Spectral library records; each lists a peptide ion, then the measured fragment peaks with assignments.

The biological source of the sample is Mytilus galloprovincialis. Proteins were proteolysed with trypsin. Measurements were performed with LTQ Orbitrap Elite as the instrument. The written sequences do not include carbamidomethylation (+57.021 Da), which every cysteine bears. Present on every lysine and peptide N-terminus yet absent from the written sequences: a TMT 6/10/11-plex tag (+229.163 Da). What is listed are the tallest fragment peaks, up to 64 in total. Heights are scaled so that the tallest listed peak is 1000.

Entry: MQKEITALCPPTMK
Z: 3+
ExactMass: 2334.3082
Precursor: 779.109
masses: [110.071,136.076,165.940,216.951,223.502,230.170,235.387,253.241,255.247,255.261,259.274,265.079,265.154,333.134,356.593,361.210,376.275,408.782,409.349,429.090,461.823,474.294,507.315,561.805,579.069,590.356,591.327,598.492,605.780,605.836,608.362,617.371,676.721,705.414,774.383,788.308,802.469,831.204,922.948,934.978,962.493,1022.918,1052.835,1057.789,1072.911,1088.671,1111.252,1136.773,1188.696,1257.288,1260.728,1261.750,1324.229,1350.723,1352.469,1370.797,1373.818,1403.262,1412.896,1435.758,1458.514,1585.983,1769.312,1825.605]
heights: [103,54,57,51,52,528,52,756,74,674,1000,63,51,54,54,75,186,52,53,69,70,53,243,60,59,60,53,64,63,83,198,63,64,685,130,69,773,68,68,65,94,82,84,76,95,82,89,78,162,89,94,105,84,95,84,91,90,89,87,89,95,105,103,102]
label: [null,null,null,null,null,"intact tag",null,null,null,null,null,null,null,null,null,"b1","y1",null,null,null,null,null,"y2",null,null,"y3-H2O",null,null,null,null,"y3",null,null,"y4",null,null,"y5",null,null,null,"y6",null,null,null,null,null,null,null,null,null,"b7",null,null,null,null,null,"b8",null,null,null,null,null,null,null]
Match confidence: very strong

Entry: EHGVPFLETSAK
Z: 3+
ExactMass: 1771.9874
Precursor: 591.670
masses: [110.071,120.080,136.075,188.160,212.103,213.069,217.133,230.170,233.165,241.064,245.128,253.241,257.255,261.160,261.268,358.213,376.275,429.088,443.282,447.311,496.271,513.333,525.298,528.368,534.343,553.291,617.383,624.365,635.391,651.359,652.360,661.408,689.696,695.394,717.416,719.391,729.956,734.372,746.422,758.461,764.433,785.734,834.419,859.510,868.486,877.518,896.481,971.047,975.762,976.633,1023.572,1045.516,1060.385,1073.807,1099.990,1167.265,1179.690,1193.855,1273.911,1308.311,1387.872,1449.636,1476.711,1699.342]
heights: [126,148,48,24,24,33,342,310,84,26,219,327,389,23,591,32,361,28,26,199,93,106,37,28,307,657,31,450,389,26,1000,58,25,47,125,51,24,29,104,30,313,25,312,27,57,167,65,25,24,24,138,25,24,24,24,32,82,33,28,25,25,32,29,46]
label: ["Imm-H","Imm-F",null,null,null,null,"internal-PF-CO","intact tag","internal-FL-CO",null,"internal-PF",null,null,"internal-FL",null,"internal-PFL","y1",null,null,"y2","b2",null,"a3",null,"y3","b3","y4-H2O","a4","y4",null,"b4",null,null,null,null,null,null,null,"y5-H2O",null,"y5",null,null,"y6-H2O","a6","y6","b6",null,null,null,null,null,null,null,null,null,null,null,null,null,null,null,null,null]
Match confidence: very strong

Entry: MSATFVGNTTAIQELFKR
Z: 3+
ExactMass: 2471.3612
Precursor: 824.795
masses: [101.070,110.071,120.081,132.141,136.076,175.119,176.160,186.153,188.160,219.149,230.170,242.113,248.181,251.248,255.261,260.124,261.269,313.243,317.176,333.216,349.305,361.210,376.275,420.248,448.242,491.286,515.349,519.280,602.317,620.328,662.419,679.445,739.400,749.384,767.396,775.501,792.528,838.473,866.464,904.547,921.569,923.486,1015.570,1032.605,1037.526,1049.630,1148.572,1158.112,1158.631,1162.713,1216.714,1233.750,1235.736,1310.651,1334.798,1435.844,1436.829,1449.767,1450.775,1549.877,1589.866,1606.912,1705.975,1706.961]
heights: [40,142,367,40,82,157,36,38,55,36,731,44,152,762,799,37,1000,68,37,118,41,138,66,36,130,65,39,165,100,453,93,38,108,85,666,73,129,60,331,89,111,271,59,180,166,260,37,73,115,208,71,205,44,57,158,68,43,38,93,79,104,395,62,102]
label: ["Imm-Q",null,"Imm-F",null,null,"y1",null,null,null,null,"intact tag","internal-SAT-H2O",null,null,null,"internal-SAT",null,null,null,"a1",null,"b1",null,"a2","b2","a3","y2-NH3","b3","b4-H2O","b4","y3-NH3","y3","a5","b5-H2O","b5","y4-NH3","y4","a6","b6","y5-NH3","y5","b7",null,"y6-NH3","b8","y6",null,null,null,"y7","y8-NH3","y8",null,"b11","y9","y10",null,null,null,"y11",null,"y12","y13",null]
Match confidence: very strong

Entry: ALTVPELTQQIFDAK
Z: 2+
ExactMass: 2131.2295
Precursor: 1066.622
masses: [100.790,106.047,108.384,117.928,121.061,124.668,125.935,133.103,142.515,205.634,210.155,214.894,230.170,253.242,253.975,254.302,257.255,259.275,272.172,273.214,294.285,301.208,330.138,349.464,381.481,386.297,414.293,430.678,441.611,447.315,453.007,489.653,497.327,502.738,511.038,515.339,515.705,548.747,559.059,562.339,586.414,595.124,596.396,608.033,614.407,709.409,792.571,802.800,840.505,853.539,952.055,953.580,994.059,1079.047,1156.778,1179.644,1194.481,1262.289,1518.838,1684.117,1776.012,1857.400,1949.409,1951.325]
heights: [115,72,73,77,88,75,76,74,75,85,82,73,520,702,92,113,639,732,201,188,87,320,89,104,100,97,322,112,91,225,97,88,111,96,99,1000,112,103,98,127,124,96,181,103,364,228,112,188,164,112,131,191,132,155,190,170,146,140,614,209,172,219,194,175]
label: [null,null,null,null,null,null,null,null,null,null,null,null,"intact tag",null,null,null,null,null,null,"a1",null,"b1",null,null,null,"a2","b2",null,null,"y2",null,null,"b3-H2O",null,null,"b3",null,null,null,"y3","a4",null,"b4-H2O",null,"b4","y4",null,null,"b6",null,null,"b7",null,null,null,null,null,null,"y11",null,null,null,null,null]
Match confidence: very strong